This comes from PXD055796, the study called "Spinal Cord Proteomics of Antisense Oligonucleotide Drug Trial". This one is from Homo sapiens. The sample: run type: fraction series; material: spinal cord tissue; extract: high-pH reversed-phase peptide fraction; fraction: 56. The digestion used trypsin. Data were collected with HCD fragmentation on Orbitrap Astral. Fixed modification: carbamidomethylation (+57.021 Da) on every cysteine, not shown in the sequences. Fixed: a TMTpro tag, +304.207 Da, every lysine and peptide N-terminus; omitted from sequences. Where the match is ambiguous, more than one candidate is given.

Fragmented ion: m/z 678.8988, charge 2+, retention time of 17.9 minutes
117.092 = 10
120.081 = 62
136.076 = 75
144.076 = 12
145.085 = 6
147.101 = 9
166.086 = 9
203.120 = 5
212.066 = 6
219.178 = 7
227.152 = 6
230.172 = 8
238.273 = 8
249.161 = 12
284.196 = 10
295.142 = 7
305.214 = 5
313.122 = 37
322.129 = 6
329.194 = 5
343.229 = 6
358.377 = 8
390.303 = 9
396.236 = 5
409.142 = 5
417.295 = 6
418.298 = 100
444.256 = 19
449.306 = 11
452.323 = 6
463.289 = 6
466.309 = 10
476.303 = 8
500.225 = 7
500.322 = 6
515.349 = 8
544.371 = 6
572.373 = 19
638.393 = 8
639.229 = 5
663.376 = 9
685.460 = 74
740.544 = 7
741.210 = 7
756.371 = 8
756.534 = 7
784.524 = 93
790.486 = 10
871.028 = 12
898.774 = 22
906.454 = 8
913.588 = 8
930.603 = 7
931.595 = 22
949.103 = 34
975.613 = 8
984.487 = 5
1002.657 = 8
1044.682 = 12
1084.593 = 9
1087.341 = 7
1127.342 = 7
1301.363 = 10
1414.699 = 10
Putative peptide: LPGLVFLYM
Probability: 0.99
Next best: none in contention
Matched intensity: 56%; Bonds covered: 7 of 8; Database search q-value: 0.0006; Taxon: Homo sapiens; Neutral mass: 1355.783 Da; Order not fixed by the main ion series: Y8-M9
Explained peaks:
418.30  b1
784.52  b5
136.08  imm Y
685.46  b4
120.08  imm F
313.12  y2
931.60  b6
572.37  b3
1044.68  b7
390.30  a1
913.59  b6-H2O
515.35  b2
756.53  a5
544.37  a3
305.21  whole tag